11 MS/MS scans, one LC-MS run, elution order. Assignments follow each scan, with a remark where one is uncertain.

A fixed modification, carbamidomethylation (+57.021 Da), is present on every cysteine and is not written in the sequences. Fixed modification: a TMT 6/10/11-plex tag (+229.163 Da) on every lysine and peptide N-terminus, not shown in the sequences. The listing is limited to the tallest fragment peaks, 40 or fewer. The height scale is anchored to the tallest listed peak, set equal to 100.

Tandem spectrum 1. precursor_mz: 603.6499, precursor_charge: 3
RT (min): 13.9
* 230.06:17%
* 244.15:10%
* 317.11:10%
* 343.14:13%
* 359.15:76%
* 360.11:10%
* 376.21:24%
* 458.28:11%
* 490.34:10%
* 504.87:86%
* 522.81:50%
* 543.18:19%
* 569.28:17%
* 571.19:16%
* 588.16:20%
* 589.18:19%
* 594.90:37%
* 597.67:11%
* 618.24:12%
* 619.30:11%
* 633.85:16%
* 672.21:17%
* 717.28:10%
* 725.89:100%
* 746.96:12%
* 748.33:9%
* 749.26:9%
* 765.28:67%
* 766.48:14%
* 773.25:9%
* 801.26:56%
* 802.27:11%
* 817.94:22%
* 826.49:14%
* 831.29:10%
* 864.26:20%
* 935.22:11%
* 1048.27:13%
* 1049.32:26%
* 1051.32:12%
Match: SPEEESRPPPDLAR - very high, 99%
Formula: C74[13C]4H126N21[15N]O27
Protein: RNA polymerase II-associated protein 1 (RPAP1, Q9BWH6)
Species: Homo sapiens
Fragment ions: 317.11 [b1]; 359.15 [y3]; 360.11 [y3 iso1]; 504.87 [y9^2+]; 522.81 [b7^2+]; 543.18 [b3]; 569.28 [y10^2+]; 571.19 [y5]; 597.67 [prec-H2O^3+]; 633.85 [y11^2+]; 672.21 [b4]; 717.28 [b11-NH3^2+ or b11-H2O^2+]; 725.89 [b11^2+]; 746.96 [y13^2+]; 748.33 [y7-NH3]; 765.28 [y7]; 773.25 [a5 or b12-H2O^2+]; 801.26 [b5]; 802.27 [b5 iso1]; 817.94 [b13^2+]

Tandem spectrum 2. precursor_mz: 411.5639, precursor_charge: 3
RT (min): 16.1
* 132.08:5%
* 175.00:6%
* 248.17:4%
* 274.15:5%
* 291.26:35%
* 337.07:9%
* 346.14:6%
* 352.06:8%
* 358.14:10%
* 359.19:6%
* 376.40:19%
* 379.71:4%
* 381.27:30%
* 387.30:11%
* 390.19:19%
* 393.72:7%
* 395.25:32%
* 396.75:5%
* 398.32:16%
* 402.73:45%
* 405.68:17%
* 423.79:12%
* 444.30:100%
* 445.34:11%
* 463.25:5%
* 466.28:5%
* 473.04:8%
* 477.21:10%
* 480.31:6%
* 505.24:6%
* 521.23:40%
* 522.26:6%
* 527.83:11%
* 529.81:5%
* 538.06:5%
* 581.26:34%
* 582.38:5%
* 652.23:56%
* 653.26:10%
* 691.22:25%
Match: QYMHGIVR - very high, 99%
Formula: C52[13C]4H90N15[15N]O13S
Protein: Rap guanine nucleotide exchange factor 6 (RAPGEF6, Q8TEU7)
Species: Homo sapiens
Fragment ions: 175.00 [y1]; 274.15 [y2]; 291.26 [y5^2+]; 358.14 [b1]; 387.30 [y3]; 395.25 [b4^2+]; 405.68 [prec-H2O^3+]; 423.79 [b5^2+]; 444.30 [y4]; 445.34 [y4 iso1]; 480.31 [b6^2+]; 521.23 [b2]; 522.26 [b2 iso1]; 529.81 [b7^2+]; 581.26 [y5]; 582.38 [y5 iso1]; 652.23 [b3]; 653.26 [b3 iso1]

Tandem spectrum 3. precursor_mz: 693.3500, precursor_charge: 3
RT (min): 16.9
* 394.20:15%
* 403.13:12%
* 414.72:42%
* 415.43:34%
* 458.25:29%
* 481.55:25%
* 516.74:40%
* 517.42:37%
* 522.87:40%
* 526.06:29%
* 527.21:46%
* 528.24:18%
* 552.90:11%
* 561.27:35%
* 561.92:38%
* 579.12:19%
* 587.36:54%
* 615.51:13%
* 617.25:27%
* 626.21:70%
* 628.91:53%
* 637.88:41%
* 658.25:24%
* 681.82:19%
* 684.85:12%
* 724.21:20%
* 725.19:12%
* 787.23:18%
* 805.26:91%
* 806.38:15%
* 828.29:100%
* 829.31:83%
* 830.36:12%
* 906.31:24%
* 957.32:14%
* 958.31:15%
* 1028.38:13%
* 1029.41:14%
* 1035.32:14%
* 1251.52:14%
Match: EPAPPNGSAAEPPTEAASR - low, 60%; anything else - low, 40%
Fragment ions: 414.72 [y8^2+]; 516.74 [b9-H2O^2+]; 526.06 [b9^2+]; 527.21 [b3]; 528.24 [b3 iso1]; 561.27 [b10^2+]; 617.25 [y6-NH3 or b11-H2O^2+]; 626.21 [b11^2+]; 828.29 [y8]; 957.32 [y9]; 1028.38 [y10]

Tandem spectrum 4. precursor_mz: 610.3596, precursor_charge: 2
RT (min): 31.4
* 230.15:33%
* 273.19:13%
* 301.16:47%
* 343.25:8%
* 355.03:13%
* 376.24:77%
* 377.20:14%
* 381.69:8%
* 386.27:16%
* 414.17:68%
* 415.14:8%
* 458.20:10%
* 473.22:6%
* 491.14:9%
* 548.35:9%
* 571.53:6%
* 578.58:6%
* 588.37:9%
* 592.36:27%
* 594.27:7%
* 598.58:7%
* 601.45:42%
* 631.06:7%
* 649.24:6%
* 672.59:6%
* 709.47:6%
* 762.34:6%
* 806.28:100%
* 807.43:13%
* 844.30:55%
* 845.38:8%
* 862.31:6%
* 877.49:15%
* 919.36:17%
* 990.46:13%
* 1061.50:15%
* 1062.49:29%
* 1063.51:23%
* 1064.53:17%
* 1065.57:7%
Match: ALPSMDK - very high, 99%
Formula: C48[13C]8H96N10[15N]2O15S
Protein: Synergin gamma (SYNRG, Q9UMZ2)
Species: Homo sapiens
Fragment ions: 273.19 [a1]; 301.16 [b1]; 355.03 [y4^2+]; 376.24 [y1]; 377.20 [y1 iso1]; 386.27 [a2]; 414.17 [b2]; 415.14 [b2 iso1]; 473.22 [y2-H2O]; 491.14 [y2]; 601.45 [prec-H2O^2+]; 806.28 [y5]; 807.43 [y5 iso1]; 844.30 [b6]; 845.38 [b6 iso1]; 919.36 [y6]

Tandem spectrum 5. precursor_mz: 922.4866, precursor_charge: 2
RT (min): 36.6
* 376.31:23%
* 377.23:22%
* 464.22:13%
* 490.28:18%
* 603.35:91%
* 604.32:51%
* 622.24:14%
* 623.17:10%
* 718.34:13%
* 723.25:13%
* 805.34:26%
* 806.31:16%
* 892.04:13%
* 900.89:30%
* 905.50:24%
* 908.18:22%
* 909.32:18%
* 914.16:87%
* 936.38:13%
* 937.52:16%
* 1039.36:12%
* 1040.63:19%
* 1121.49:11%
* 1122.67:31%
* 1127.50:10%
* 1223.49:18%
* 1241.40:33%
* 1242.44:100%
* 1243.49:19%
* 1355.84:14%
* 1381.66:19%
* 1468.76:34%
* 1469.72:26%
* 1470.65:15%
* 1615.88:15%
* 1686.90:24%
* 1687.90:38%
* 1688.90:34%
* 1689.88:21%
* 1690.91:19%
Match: FSGTTGQMSDLNK - very high, 99%
Formula: C73[13C]8H132N18[15N]2O26S
Protein: Phosphatidylinositol 4-kinase alpha (PI4KA, P42356)
Species: Homo sapiens
Fragment ions: 376.31 [y1]; 464.22 [b2]; 490.28 [y2]; 603.35 [y3]; 622.24 [b4]; 718.34 [y4]; 723.25 [b5]; 805.34 [y5]; 806.31 [y5 iso1]; 936.38 [y6]; 1039.36 [b8]; 1121.49 [y8]; 1223.49 [b10-H2O]; 1241.40 [b10]; 1468.76 [b12]; 1469.72 [b12 iso1]

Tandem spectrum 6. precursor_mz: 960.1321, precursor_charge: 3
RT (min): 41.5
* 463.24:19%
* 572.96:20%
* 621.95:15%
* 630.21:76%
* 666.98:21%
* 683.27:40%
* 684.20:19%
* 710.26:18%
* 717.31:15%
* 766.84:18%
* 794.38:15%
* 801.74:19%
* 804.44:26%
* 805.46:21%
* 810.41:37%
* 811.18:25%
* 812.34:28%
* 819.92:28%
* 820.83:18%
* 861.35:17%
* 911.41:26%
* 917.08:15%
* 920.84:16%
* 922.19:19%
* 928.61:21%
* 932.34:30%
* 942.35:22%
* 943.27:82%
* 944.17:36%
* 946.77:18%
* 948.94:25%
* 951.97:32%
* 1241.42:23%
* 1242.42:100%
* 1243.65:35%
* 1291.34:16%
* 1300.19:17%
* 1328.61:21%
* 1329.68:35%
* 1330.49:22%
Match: SYIGSNHSSLGSMSPSNMEGYSK - high, 90%
Formula: C116[13C]8H194N30[15N]2O42S2
Protein: Coxsackievirus and adenovirus receptor (CXADR, P78310)
Species: Homo sapiens
Fragment ions: 463.24 [y2]; 666.98 [b11^2+]; 683.27 [y4]; 684.20 [y4 iso1]; 710.26 [b12^2+]; 766.84 [b13-H2O^2+]; 794.38 [y5-H2O]; 810.41 [b14-H2O^2+]; 812.34 [y5]; 911.41 [b16^2+]; 943.27 [y6]; 944.17 [y6 iso1]; 1241.42 [y9]; 1328.61 [y10]

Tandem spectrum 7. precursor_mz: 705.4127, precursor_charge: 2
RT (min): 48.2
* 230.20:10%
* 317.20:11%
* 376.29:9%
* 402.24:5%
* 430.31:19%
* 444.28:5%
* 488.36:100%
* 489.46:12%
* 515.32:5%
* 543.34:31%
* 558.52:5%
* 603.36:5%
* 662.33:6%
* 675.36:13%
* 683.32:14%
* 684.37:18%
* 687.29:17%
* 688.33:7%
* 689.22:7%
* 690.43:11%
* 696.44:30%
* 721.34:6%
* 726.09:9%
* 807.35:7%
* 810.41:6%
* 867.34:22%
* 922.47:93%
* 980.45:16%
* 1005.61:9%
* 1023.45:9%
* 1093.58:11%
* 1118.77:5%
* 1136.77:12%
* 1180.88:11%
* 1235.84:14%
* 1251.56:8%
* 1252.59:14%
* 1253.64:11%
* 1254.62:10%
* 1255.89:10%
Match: SLIYTDTLVR - very high, 99%
Formula: C61[13C]4H109N14[15N]O19
Protein: Isoform 2 of NHS-like protein 1 (NHSL1, Q5SYE7-2)
Species: Homo sapiens
Fragment ions: 317.20 [b1]; 402.24 [a2]; 430.31 [b2]; 488.36 [y4]; 489.46 [y4 iso1]; 515.32 [a3]; 543.34 [b3]; 603.36 [y5]; 687.29 [y6-NH3]; 696.44 [prec-H2O^2+]; 807.35 [b5]; 867.34 [y7]; 922.47 [b6]; 980.45 [y8]; 1005.61 [b7-H2O]; 1023.45 [b7]; 1093.58 [y9]; 1118.77 [b8-H2O]; 1136.77 [b8]; 1235.84 [b9]

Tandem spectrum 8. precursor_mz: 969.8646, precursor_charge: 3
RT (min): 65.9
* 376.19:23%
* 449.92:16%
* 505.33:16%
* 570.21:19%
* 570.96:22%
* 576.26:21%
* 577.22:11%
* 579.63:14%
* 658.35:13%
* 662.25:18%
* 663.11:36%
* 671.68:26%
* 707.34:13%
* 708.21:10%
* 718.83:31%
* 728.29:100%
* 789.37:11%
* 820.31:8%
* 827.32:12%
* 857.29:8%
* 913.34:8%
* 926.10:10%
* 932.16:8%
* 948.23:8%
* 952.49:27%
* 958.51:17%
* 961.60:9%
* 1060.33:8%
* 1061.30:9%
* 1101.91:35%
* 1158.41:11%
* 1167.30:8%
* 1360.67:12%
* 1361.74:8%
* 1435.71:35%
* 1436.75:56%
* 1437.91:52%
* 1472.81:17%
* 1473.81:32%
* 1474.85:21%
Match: ATSGPAIASTATTLPTTTSQLMAEK - high, 90%
Formula: C119[13C]8H217N29[15N]2O43S
Protein: Uncharacterized protein C6orf132 (C6orf132, Q5T0Z8)
Species: Homo sapiens
Fragment ions: 376.19 [y1]; 449.92 [b8^2+]; 505.33 [y2]; 576.26 [y3]; 707.34 [y4]; 718.83 [y11^2+]; 820.31 [y5]; 1435.71 [y11]; 1472.81 [b14]

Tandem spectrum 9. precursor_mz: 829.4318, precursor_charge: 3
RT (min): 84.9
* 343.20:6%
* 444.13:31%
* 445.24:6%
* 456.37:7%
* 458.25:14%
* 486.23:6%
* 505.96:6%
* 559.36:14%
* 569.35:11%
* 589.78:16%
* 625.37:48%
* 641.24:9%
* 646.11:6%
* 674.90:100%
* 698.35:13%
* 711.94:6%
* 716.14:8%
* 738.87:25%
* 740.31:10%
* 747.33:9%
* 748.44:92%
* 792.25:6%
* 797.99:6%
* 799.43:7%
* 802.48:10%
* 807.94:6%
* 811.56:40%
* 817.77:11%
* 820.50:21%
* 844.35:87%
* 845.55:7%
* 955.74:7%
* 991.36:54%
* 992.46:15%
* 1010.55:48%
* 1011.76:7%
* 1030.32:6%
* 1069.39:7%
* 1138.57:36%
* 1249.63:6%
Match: LDPPTSGLPAAVFFPTSDPGDR - very high, 99%
Formula: C110[13C]4H173N26[15N]O35
Protein: Tetratricopeptide repeat protein 28 (TTC28, Q96AY4)
Species: Homo sapiens
Fragment ions: 343.20 [b1]; 444.13 [y4]; 445.24 [y4 iso1]; 458.25 [b2]; 559.36 [y5]; 589.78 [b10^2+]; 625.37 [b11^2+]; 674.90 [b12^2+]; 738.87 [y14^2+]; 747.33 [y7]; 748.44 [b13^2+]; 844.35 [y8]; 991.36 [y9]; 992.46 [y9 iso1]; 1010.55 [b8]; 1138.57 [y10]; 1249.63 [b11]

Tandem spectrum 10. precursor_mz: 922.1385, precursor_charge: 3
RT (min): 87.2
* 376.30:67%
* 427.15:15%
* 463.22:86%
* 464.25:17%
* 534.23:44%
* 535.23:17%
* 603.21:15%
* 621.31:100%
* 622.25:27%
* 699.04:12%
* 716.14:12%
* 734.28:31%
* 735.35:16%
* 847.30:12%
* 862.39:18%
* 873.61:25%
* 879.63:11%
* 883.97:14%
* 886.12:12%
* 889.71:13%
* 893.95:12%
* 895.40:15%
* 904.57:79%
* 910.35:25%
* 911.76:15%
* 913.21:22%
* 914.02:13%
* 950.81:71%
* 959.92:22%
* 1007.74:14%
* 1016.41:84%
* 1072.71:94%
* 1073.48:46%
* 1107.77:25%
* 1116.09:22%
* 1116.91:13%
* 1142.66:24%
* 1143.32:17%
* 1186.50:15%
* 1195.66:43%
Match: NGANCNLEDLDNWTALISASK - high, 90%
Formula: C112[13C]8H192N30[15N]2O40S
Protein: Kinase D-interacting substrate of 220 kDa (KIDINS220, Q9ULH0)
Species: Homo sapiens
Fragment ions: 376.30 [y1]; 463.22 [y2]; 464.25 [y2 iso1]; 534.23 [y3]; 535.23 [y3 iso1]; 603.21 [y4-H2O or y9^2+]; 621.31 [y4]; 622.25 [y4 iso1]; 734.28 [y5]; 735.35 [y5 iso1]; 873.61 [b13^2+]; 959.92 [b15^2+]; 1016.41 [b16^2+]; 1072.71 [b17^2+]; 1116.09 [b18^2+]; 1142.66 [b19-H2O^2+]

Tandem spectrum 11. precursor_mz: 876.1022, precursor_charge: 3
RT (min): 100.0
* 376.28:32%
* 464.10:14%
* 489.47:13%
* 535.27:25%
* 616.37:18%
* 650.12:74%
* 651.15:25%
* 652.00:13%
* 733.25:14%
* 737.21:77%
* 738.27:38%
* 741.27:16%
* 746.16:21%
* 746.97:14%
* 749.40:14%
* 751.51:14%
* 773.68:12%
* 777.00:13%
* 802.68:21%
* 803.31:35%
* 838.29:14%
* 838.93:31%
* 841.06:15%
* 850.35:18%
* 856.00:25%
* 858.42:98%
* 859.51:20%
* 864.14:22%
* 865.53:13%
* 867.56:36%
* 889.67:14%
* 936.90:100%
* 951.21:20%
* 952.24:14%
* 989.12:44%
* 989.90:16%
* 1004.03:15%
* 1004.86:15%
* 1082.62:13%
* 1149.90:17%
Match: LSSVGGETSLAEMIATLSDACER - high, 90%
Formula: C105[13C]4H185N28[15N]O41S2
Protein: Kinase D-interacting substrate of 220 kDa (KIDINS220, Q9ULH0)
Species: Homo sapiens
Fragment ions: 464.10 [y3]; 535.27 [y4]; 616.37 [b4 or b11^2+]; 650.12 [y5]; 651.15 [y5 iso1]; 737.21 [y6]; 738.27 [y6 iso1]; 803.31 [b14^2+]; 838.93 [b15^2+]; 850.35 [y7]; 951.21 [y8]; 952.24 [y8 iso1]; 989.12 [b18^2+]

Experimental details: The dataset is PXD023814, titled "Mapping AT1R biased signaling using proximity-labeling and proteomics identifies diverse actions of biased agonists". The sample derives from Homo sapiens. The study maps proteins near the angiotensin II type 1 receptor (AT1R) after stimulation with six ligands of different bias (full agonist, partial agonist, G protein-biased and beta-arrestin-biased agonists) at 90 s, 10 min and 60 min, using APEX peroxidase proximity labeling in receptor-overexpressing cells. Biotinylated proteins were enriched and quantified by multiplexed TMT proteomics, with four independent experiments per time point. Sample conditions: material: cells (streptavidin-enriched proximity-labeled proteins); genotype: doxycycline-inducible AT1R-APEX overexpression; extract: biotin-streptavidin enrichment; method: TMT multiplexed labeling, Orbitrap. Digestion of the proteins employed trypsin. Fragmentation = CID. The fragment scans are low resolution (about ±0.5 m/z).